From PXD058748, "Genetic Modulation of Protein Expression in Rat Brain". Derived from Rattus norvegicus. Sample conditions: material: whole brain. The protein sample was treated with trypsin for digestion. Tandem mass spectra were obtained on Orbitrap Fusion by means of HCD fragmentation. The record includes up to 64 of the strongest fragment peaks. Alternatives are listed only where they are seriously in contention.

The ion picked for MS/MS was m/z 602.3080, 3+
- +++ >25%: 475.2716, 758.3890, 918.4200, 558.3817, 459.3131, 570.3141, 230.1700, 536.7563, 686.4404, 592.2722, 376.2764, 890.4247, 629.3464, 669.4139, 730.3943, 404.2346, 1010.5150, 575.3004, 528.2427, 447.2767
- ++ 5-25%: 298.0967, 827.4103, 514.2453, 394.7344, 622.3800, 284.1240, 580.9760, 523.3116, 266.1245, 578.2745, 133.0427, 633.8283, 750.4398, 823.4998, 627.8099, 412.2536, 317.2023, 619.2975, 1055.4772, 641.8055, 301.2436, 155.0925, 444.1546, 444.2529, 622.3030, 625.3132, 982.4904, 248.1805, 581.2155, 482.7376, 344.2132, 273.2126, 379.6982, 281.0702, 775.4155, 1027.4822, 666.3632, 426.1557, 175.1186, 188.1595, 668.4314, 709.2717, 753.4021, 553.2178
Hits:
- (+229.16)-SSAPGEC(+57.02)HQVM(+15.99)K(+229.16) - 99%
Modified residues: a TMT 6/10/11-plex tag on the N-terminus, carbamidomethylation on C7, oxidation on M11 and a TMT 6/10/11-plex tag on K12; Calculated mass: 1803.9013 Da; Mass error: +0.5 ppm; Intensity explained: 68%; Backbone bonds with an ion: 10 of 11; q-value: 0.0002; Protein: Microtubule-actin cross-linking factor 1 (Macf1, D3ZHV2); Taxon: Rattus norvegicus
Peak labels: {"imm C(cam)": 133.0427, "tag ion": 230.1700, "internal-PGE": 284.1240, "b1": 317.2023, "y1": 376.2764, "b2": 404.2346, "y5-CH4SO^2": 412.2536, "internal-C(+57.02)HQ": 426.1557, "internal-PGEC(+57.02)": 444.1546, "y5^2": 444.2529, "a3": 447.2767, "y2-CH4SO": 459.3131, "b3": 475.2716, "y2": 523.3116, "b8^2": 528.2427, "y3-CH4SO": 558.3817, "parent-CH4SO^3": 580.9760, "internal-PGEC(+57.02)H": 581.2155, "b9^2": 592.2722, "y3": 622.3800, "b5": 629.3464, "b10^2": 641.8055, "y4-CH4SO": 686.4404, "internal-PGEC(+57.02)HQ": 709.2717, "a6": 730.3943, "y4": 750.4398, "b6": 758.3890, "y5-CH4SO": 823.4998, "a7": 890.4247, "b7": 918.4200, "a8": 1027.4822, "b8": 1055.4772}